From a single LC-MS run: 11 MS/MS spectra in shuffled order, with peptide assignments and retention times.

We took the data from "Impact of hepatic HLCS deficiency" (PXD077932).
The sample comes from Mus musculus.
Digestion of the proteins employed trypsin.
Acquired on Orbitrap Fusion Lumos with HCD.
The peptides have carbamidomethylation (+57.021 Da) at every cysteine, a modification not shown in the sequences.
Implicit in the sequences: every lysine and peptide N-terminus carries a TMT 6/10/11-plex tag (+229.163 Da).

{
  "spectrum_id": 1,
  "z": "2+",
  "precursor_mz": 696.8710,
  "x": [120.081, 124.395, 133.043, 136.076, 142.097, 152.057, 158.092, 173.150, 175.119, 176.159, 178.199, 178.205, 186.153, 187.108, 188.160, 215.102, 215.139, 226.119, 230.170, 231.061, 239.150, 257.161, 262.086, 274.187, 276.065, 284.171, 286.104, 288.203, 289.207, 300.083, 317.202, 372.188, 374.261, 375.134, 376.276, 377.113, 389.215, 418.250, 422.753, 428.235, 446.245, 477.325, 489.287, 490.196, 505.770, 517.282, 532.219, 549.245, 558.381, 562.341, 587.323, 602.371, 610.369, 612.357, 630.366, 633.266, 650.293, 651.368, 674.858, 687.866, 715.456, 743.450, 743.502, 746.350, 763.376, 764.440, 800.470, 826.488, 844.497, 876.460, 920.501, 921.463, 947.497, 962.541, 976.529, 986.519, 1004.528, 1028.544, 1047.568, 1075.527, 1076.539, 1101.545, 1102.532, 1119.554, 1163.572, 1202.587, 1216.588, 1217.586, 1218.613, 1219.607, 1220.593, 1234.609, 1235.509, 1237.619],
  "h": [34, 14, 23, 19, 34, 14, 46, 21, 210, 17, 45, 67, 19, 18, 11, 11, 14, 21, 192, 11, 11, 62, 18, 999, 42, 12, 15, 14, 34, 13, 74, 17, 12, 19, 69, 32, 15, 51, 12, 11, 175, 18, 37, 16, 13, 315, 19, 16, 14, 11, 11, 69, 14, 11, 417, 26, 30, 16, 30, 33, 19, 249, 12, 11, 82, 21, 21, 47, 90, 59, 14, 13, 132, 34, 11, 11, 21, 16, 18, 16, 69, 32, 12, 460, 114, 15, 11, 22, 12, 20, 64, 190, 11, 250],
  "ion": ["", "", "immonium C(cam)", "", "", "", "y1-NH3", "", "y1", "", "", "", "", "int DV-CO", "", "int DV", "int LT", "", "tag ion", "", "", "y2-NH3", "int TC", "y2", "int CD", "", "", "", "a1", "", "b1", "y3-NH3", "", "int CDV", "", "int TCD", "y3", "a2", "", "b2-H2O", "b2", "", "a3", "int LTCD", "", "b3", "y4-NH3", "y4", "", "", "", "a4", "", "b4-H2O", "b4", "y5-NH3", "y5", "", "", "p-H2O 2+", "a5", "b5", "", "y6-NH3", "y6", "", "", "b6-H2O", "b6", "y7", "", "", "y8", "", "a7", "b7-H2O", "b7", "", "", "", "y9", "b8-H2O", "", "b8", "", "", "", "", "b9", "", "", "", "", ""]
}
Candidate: SEAILTCDVR, 0.99
Eluted at 46.5 min

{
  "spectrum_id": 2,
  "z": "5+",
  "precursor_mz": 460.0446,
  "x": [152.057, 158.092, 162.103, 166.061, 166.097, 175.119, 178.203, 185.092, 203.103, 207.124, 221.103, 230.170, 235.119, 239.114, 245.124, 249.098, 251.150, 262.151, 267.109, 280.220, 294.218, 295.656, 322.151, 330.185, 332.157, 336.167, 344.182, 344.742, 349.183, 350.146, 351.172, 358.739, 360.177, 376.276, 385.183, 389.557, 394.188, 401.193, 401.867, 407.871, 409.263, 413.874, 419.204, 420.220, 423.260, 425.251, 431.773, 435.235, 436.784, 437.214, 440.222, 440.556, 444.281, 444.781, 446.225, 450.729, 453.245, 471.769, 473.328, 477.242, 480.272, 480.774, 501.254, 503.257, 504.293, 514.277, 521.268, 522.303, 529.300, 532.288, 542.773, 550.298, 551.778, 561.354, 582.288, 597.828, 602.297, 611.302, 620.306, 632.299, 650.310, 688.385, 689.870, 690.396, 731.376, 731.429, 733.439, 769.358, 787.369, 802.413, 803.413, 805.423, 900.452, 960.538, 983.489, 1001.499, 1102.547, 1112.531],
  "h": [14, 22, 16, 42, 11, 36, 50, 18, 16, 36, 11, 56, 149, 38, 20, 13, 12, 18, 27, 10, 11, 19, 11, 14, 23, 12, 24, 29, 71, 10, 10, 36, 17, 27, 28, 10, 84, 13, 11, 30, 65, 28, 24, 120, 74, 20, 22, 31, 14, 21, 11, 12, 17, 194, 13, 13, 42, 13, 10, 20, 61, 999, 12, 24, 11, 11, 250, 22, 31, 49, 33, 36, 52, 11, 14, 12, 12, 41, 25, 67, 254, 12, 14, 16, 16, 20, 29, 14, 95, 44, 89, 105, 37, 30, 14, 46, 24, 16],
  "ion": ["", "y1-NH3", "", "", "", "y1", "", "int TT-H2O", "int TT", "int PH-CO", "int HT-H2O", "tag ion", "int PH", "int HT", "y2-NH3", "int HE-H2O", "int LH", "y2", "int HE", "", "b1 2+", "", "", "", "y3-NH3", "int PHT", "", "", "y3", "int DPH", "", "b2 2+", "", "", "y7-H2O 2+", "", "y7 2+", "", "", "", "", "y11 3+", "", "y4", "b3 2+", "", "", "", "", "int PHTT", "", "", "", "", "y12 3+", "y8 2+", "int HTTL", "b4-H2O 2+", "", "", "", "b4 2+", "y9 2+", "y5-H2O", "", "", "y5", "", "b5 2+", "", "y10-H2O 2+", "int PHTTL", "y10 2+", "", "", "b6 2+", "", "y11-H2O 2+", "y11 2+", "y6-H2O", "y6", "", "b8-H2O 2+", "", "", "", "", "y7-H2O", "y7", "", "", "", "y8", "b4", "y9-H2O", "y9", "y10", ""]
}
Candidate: KEEDPHTTLHETASSR, 0.99
Eluted at 24.2 min

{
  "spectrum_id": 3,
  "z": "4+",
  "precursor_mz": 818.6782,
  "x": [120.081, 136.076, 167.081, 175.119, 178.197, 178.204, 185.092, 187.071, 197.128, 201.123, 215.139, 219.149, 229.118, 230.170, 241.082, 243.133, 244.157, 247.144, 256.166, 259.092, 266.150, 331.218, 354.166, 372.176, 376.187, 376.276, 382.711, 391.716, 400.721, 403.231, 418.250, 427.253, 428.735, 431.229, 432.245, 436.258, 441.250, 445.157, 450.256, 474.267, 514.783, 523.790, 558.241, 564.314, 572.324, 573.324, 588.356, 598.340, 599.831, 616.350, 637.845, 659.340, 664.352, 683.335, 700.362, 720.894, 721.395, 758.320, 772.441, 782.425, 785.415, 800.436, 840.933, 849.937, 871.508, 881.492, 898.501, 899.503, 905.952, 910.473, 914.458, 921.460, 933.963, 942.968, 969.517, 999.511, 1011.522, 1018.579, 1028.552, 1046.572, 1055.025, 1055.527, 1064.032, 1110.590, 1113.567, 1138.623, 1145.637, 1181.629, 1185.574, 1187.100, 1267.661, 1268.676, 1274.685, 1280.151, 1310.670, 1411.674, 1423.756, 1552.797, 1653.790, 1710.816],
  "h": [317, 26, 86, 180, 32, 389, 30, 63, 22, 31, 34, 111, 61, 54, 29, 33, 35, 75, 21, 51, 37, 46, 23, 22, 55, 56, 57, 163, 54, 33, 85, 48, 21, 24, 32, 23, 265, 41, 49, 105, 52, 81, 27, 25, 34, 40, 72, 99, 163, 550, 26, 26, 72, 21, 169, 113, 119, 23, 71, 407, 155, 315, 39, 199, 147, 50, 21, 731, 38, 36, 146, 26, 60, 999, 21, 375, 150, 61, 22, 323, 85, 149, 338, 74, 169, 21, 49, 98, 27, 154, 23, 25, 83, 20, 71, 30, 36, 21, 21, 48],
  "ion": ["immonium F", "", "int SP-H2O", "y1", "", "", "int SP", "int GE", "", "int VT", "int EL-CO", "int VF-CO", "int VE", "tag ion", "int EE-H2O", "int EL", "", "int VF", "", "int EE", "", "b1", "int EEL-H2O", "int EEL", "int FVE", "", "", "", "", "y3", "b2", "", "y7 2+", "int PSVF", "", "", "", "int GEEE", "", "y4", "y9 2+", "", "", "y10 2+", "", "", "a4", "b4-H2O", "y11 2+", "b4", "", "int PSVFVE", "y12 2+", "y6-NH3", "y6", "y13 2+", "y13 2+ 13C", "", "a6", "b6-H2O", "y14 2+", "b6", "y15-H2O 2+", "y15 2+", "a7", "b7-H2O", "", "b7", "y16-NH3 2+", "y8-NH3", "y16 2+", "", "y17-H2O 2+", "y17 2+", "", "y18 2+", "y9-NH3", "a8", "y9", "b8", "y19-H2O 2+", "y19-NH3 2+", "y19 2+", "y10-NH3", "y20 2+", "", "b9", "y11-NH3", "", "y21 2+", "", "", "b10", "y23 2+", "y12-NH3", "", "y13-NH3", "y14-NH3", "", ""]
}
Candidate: TSPTPSVFVELGEEELEAVTARPEAVER, 0.99
Eluted at 79.3 min

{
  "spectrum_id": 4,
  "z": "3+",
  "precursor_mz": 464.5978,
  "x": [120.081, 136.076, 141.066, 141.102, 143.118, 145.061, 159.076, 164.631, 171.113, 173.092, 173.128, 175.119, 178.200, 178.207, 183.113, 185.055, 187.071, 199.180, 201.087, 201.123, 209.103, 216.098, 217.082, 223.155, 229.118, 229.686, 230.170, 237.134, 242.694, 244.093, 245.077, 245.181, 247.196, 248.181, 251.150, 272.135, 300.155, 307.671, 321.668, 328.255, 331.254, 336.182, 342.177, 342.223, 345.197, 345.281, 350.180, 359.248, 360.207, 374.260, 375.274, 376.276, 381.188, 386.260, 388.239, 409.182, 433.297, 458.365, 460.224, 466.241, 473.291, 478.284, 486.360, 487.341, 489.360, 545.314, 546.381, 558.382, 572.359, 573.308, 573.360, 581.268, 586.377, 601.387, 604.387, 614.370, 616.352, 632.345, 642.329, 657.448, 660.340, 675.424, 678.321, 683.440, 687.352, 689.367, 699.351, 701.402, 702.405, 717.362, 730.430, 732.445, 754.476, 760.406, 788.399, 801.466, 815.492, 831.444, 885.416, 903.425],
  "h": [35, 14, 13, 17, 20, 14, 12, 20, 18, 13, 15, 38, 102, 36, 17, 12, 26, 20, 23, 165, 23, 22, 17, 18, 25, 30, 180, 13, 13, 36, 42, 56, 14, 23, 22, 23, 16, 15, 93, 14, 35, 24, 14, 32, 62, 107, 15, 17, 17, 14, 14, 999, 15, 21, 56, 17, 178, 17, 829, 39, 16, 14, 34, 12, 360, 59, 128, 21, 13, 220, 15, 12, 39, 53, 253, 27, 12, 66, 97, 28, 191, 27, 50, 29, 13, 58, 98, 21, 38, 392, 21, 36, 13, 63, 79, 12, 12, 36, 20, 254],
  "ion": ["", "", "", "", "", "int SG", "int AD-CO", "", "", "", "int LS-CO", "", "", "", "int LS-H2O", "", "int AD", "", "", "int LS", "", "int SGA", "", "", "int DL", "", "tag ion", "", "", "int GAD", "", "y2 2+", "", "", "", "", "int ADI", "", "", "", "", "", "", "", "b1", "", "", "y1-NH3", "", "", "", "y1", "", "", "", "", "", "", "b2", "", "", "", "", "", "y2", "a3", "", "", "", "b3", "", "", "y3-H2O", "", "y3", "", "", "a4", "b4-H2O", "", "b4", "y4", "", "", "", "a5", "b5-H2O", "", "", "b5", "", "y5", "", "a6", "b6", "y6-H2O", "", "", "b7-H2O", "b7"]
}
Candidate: DDLSGADIK, 0.99
Eluted at 48.3 min

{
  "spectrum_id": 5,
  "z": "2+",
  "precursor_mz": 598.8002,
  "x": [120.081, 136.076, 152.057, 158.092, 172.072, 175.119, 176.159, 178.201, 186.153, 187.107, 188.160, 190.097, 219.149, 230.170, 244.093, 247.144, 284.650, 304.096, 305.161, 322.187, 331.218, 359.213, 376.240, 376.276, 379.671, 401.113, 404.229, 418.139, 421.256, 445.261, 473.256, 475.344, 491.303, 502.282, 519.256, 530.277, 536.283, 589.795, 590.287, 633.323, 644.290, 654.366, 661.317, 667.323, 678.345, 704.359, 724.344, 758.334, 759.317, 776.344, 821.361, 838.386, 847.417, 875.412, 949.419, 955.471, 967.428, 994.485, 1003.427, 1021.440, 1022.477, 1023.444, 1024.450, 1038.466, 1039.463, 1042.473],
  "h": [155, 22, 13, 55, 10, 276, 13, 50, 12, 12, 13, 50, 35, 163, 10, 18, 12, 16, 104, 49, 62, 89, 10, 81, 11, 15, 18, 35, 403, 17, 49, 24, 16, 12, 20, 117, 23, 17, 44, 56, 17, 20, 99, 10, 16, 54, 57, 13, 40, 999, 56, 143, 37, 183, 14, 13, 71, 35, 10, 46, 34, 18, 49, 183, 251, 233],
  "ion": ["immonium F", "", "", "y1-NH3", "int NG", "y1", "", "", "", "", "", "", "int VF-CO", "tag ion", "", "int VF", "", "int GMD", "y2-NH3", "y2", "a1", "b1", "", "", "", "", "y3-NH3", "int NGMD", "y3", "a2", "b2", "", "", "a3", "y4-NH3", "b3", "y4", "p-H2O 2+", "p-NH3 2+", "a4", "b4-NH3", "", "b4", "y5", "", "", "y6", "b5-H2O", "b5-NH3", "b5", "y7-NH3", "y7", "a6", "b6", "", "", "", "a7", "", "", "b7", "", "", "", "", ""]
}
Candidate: ENGMDVFR, 0.99
Eluted at 51.6 min

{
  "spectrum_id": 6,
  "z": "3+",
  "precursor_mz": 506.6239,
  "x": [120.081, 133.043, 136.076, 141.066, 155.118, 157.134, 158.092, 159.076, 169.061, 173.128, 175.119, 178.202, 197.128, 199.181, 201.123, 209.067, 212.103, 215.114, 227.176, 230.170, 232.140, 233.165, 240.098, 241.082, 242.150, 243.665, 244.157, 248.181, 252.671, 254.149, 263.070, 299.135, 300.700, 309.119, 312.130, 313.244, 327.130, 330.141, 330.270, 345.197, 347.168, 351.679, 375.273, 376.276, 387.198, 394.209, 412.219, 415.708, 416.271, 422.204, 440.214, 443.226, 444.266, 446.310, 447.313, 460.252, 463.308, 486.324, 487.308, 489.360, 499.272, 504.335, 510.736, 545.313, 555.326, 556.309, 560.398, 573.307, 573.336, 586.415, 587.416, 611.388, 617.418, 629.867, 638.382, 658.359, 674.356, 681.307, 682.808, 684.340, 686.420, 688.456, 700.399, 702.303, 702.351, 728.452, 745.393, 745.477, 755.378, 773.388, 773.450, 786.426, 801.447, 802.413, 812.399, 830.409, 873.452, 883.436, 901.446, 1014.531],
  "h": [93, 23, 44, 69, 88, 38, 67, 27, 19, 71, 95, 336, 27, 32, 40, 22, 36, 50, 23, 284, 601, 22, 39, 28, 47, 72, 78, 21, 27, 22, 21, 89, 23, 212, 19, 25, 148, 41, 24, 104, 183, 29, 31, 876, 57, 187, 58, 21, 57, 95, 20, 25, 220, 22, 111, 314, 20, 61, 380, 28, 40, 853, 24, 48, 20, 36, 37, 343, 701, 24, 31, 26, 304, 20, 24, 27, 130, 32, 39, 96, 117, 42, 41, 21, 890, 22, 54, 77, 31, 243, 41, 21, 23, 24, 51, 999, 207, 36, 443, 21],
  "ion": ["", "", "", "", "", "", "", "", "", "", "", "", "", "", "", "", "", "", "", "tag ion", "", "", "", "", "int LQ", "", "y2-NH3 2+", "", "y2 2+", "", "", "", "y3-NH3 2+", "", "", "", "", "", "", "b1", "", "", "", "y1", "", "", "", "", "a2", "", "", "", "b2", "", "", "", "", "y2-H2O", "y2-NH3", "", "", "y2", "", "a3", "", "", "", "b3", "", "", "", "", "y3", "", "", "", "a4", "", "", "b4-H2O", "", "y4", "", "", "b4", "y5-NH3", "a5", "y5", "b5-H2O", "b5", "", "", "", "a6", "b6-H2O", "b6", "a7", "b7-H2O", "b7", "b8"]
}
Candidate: DVEEAGALQK, 0.99
Eluted at 44.6 min

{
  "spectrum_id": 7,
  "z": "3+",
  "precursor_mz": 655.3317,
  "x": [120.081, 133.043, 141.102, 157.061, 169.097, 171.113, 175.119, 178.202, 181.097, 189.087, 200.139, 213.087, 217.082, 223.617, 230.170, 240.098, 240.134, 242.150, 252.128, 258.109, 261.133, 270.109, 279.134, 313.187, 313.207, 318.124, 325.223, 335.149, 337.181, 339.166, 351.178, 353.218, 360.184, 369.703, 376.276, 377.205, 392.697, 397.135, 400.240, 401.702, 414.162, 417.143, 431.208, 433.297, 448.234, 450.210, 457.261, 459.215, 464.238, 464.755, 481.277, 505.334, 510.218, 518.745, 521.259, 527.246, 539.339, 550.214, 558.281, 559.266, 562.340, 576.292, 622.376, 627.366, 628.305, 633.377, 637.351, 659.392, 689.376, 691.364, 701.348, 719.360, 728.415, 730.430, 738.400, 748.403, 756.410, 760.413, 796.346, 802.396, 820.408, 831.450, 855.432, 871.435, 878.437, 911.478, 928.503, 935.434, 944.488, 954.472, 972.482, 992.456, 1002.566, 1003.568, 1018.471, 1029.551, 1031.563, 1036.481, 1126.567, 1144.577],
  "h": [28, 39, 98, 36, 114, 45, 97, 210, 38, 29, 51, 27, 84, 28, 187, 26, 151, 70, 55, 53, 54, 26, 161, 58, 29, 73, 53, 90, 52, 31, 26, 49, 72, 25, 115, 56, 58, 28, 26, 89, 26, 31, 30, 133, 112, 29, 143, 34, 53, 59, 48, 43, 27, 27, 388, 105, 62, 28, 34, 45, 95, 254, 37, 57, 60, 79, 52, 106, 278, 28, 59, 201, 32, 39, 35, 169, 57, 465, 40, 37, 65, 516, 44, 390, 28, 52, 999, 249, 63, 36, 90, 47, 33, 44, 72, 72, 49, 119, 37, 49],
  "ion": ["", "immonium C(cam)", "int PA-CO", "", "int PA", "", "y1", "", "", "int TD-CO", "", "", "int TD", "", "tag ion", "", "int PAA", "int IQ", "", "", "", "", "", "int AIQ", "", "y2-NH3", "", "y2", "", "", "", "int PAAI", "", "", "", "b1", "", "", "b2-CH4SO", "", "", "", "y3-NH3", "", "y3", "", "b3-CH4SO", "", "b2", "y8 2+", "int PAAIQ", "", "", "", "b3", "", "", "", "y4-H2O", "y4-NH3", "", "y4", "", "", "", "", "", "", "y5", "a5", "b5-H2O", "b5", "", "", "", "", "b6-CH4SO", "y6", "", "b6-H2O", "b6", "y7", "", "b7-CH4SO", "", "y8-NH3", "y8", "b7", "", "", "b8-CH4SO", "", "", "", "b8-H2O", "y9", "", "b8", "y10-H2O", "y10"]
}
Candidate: M[Oxidation]SGPTTDTPAAIQICR, 0.99
Eluted at 48.3 min

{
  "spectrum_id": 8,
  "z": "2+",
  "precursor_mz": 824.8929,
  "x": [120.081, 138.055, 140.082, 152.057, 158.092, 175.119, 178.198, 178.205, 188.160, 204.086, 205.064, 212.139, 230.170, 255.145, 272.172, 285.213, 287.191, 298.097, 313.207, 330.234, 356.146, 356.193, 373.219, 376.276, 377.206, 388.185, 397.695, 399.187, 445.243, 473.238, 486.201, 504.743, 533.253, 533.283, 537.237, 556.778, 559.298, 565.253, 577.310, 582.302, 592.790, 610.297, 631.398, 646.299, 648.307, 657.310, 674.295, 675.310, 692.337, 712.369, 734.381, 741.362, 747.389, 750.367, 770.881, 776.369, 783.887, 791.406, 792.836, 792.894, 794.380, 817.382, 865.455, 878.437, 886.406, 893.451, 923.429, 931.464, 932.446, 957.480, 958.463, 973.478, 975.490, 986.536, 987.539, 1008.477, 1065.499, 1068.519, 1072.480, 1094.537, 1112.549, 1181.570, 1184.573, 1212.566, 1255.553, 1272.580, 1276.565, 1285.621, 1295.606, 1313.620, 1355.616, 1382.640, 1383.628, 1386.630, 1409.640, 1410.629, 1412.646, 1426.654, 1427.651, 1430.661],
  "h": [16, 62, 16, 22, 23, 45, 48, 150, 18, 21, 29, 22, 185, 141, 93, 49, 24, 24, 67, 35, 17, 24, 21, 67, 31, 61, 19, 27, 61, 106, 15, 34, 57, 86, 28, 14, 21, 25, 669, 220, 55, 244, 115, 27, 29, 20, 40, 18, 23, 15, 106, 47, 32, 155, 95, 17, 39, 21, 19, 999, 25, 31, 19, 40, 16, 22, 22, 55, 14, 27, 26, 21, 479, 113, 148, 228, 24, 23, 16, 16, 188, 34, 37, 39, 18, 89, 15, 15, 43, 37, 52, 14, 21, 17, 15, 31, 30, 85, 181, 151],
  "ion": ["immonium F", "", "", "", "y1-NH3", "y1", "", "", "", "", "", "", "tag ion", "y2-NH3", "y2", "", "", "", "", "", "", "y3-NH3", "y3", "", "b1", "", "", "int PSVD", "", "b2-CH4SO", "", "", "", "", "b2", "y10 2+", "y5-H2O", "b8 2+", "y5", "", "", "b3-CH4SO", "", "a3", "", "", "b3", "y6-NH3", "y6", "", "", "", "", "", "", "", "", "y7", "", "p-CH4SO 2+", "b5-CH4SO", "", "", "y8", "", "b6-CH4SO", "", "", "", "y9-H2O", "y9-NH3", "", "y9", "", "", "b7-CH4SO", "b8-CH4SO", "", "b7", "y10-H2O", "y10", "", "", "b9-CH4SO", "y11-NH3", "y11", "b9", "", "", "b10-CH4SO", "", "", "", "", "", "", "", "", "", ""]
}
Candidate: M[Oxidation]CHPSVDGFTPR, 0.99
Eluted at 37.2 min

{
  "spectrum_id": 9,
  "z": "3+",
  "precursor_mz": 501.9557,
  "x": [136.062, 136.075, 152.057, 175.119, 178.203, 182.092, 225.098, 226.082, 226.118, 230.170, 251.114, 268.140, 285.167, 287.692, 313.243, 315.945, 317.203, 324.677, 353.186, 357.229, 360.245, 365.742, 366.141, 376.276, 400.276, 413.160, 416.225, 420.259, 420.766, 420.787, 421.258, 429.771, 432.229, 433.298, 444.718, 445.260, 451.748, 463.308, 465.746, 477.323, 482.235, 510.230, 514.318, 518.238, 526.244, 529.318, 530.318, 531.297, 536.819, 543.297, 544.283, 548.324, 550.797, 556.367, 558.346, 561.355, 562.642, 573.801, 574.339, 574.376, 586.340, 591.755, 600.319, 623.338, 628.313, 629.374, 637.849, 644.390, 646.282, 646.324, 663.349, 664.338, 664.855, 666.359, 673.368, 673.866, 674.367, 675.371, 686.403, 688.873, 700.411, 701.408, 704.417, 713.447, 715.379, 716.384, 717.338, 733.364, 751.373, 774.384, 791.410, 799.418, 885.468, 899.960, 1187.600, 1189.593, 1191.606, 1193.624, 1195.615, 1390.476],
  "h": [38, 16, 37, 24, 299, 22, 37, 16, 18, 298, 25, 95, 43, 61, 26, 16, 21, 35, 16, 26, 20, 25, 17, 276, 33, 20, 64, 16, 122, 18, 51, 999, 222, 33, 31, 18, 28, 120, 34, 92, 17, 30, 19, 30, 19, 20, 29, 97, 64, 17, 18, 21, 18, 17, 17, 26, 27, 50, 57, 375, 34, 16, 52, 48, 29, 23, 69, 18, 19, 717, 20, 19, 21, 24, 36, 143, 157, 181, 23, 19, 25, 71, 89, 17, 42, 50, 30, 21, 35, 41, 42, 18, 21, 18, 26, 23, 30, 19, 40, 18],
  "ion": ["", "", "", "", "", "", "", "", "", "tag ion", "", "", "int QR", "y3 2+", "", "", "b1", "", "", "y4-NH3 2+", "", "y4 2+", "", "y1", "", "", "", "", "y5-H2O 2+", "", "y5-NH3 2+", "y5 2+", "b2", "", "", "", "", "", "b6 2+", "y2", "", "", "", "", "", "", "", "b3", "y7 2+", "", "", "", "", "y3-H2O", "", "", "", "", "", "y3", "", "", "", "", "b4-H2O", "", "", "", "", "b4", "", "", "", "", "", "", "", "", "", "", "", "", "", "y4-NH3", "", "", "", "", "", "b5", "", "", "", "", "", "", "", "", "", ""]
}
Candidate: SDVDQRPTK, 0.99
Eluted at 23.0 min

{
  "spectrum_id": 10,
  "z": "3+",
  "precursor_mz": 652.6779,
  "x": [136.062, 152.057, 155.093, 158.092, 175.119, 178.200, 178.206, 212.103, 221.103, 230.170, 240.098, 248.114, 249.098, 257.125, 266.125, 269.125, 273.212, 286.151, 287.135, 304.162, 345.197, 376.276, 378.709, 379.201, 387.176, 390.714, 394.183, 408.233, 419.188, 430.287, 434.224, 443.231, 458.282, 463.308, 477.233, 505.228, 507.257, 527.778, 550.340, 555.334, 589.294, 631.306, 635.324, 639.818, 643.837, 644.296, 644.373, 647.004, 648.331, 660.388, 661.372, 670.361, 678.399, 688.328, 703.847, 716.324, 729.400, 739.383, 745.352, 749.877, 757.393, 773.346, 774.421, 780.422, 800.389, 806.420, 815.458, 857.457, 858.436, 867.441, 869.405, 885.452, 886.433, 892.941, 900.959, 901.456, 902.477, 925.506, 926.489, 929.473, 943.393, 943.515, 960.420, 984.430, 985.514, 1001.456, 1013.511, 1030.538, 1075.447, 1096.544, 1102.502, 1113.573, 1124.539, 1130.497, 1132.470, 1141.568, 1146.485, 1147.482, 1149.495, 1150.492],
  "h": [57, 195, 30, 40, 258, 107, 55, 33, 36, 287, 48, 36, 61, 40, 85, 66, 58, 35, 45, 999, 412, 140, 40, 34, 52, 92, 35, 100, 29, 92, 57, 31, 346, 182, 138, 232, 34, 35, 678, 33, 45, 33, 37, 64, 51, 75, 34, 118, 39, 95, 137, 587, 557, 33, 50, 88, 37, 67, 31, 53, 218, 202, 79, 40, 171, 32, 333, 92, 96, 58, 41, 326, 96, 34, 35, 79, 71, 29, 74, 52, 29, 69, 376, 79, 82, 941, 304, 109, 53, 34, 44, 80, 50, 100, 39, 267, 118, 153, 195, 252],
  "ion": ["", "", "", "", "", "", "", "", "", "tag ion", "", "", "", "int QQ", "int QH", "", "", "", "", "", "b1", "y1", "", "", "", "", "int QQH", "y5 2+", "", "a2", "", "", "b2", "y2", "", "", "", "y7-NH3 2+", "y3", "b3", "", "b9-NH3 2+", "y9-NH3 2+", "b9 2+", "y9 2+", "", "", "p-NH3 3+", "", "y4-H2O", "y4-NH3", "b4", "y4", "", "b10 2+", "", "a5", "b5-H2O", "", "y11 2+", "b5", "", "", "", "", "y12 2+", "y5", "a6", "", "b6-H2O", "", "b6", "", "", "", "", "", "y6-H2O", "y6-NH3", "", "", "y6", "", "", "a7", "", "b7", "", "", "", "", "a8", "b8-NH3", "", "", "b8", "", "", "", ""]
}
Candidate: DLPDSQQQHQSSK, 0.99
Probably mixed in: DCPNGLDER, 2+, precursor 652.81. Ions: y1 175.119, y2 304.162, y3 419.188, b2 505.228, y5 589.294, b4 716.324, b5 773.346, y7 800.389, b6 886.433, y8 960.420, b7 1001.456, b8 1130.497
Eluted at 26.6 min

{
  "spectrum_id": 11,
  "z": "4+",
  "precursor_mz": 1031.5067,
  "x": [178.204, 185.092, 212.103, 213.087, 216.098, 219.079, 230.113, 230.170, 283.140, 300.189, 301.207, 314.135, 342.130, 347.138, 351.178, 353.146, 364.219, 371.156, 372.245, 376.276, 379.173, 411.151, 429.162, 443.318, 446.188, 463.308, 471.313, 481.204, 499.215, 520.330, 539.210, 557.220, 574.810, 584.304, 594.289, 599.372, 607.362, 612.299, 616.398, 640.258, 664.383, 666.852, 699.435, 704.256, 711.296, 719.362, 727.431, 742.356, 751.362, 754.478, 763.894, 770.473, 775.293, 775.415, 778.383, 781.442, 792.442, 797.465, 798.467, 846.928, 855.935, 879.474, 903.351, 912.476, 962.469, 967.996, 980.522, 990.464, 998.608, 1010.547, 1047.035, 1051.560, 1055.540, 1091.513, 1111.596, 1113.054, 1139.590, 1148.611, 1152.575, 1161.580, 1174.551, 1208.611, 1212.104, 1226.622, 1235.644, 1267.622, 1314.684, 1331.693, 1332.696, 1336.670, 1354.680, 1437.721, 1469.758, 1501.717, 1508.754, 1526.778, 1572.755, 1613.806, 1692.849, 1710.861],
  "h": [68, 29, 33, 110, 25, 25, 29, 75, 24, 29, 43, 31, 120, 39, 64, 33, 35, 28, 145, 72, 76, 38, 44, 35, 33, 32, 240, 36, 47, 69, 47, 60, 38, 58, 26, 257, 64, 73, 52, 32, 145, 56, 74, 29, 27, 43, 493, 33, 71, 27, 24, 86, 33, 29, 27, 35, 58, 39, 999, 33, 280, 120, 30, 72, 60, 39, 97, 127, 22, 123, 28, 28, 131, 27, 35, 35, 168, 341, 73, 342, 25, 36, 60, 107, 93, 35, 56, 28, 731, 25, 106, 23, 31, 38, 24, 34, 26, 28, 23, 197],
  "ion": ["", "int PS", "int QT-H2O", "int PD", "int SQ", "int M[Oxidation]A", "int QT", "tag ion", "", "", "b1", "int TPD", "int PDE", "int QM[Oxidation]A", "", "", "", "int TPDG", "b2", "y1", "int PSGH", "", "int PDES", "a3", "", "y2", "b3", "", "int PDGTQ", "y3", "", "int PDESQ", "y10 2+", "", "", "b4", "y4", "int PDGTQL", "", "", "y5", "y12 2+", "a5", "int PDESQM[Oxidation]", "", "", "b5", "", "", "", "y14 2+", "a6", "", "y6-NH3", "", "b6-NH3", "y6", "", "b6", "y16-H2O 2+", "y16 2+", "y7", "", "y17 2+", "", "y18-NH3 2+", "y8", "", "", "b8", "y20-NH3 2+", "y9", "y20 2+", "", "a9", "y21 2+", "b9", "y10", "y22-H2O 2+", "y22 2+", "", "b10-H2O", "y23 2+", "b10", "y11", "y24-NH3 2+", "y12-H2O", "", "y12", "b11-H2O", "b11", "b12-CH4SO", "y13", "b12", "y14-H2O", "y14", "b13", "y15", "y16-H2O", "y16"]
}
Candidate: AAVQQAPDESQM[Oxidation]AQTPDGTQLPSGHPSPATSQGSGSK, 0.99
Eluted at 40.6 min